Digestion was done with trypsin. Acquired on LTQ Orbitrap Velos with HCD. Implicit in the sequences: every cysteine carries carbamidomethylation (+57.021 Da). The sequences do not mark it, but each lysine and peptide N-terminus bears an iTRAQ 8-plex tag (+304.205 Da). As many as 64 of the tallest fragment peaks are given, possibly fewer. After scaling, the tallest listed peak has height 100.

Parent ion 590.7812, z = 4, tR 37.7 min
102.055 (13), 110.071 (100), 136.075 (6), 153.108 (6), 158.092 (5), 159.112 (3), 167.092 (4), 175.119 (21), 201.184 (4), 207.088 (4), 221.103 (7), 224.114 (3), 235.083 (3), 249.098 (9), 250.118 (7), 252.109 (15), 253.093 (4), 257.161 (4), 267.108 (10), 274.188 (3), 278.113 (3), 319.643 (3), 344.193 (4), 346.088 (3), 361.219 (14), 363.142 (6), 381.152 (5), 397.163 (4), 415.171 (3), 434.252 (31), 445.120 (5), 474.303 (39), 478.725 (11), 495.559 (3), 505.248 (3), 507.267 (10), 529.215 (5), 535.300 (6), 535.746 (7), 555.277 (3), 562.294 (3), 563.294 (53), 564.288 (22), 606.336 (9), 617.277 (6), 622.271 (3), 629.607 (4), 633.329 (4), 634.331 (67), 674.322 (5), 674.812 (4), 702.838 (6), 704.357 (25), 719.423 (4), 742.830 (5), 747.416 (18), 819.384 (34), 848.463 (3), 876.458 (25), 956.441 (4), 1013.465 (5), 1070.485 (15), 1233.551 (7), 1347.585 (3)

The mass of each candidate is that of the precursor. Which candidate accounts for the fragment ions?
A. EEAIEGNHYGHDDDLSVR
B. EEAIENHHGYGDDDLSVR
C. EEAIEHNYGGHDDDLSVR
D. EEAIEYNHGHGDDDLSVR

EEAIEHNYGGHDDDLSVR, option C.

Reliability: secure
Peak annotations: 102.055 -> imm. E | 110.071 -> imm. H | 136.075 -> imm. Y | 158.092 -> y1-NH3+ | 175.119 -> y1+ | 224.114 -> HN-CO internal | 249.098 -> EH-H2O internal | 250.118 -> NY-CO internal | 252.109 -> HN internal | 253.093 -> HD internal | 257.161 -> y2-NH3+ | 267.108 -> EH internal | 274.188 -> y2+ | 278.113 -> NY internal | 344.193 -> y3-NH3+ | 346.088 -> DDD internal | 361.219 -> y3+ | 363.142 -> EHN-H2O internal | 381.152 -> EHN internal | 415.171 -> HNY internal | 434.252 -> b1+ | 474.303 -> y4+ | 478.725 -> y8++ | 495.559 -> y13+++ | 507.267 -> b6++ | 535.300 -> a2+ | 535.746 -> y10++ | 555.277 -> b7-H2O++ | 563.294 -> b2+ | 564.288 -> b7++ | 606.336 -> a3+ | 617.277 -> y11++ | 629.607 -> b14+++ | 634.331 -> b3+ | 674.322 -> b9++ | 702.838 -> b10++ | 704.357 -> y6+ | 719.423 -> a4+ | 742.830 -> y13++ | 747.416 -> b4+ | 819.384 -> y7+ | 848.463 -> a5+ | 876.458 -> b5+ | 956.441 -> y8+ | 1013.465 -> y9+ | 1070.485 -> y10+ | 1233.551 -> y11+ | 1347.585 -> y12+